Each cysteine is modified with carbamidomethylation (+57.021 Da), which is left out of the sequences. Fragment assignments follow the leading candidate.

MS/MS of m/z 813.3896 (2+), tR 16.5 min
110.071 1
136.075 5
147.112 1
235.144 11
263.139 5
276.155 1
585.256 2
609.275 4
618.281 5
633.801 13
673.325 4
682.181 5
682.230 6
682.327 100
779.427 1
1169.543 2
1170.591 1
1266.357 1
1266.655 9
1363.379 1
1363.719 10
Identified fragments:
m/z 136.075: imm Y
m/z 147.112: y1+
m/z 235.144: a2+
m/z 263.139: b2+
m/z 276.155: y2+
m/z 633.801: y11++
m/z 673.325: y12-H2O++
m/z 682.327: y12++
m/z 1169.543: y10+
Top hit: YVPPSSTDRSPYEK
P(correct): 90%
Modifications: none | Molecular formula: C72H108N18O25 | Calculated monoisotopic mass: 1624.7733 Da | Mass error: -5.3 ppm | Intensity explained: 75% | Species: Homo sapiens | Measured neutral mass: 1624.765 Da

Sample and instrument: Sample species: Homo sapiens. The digest was prepared with trypsin. Tandem mass spectra were obtained by HCD.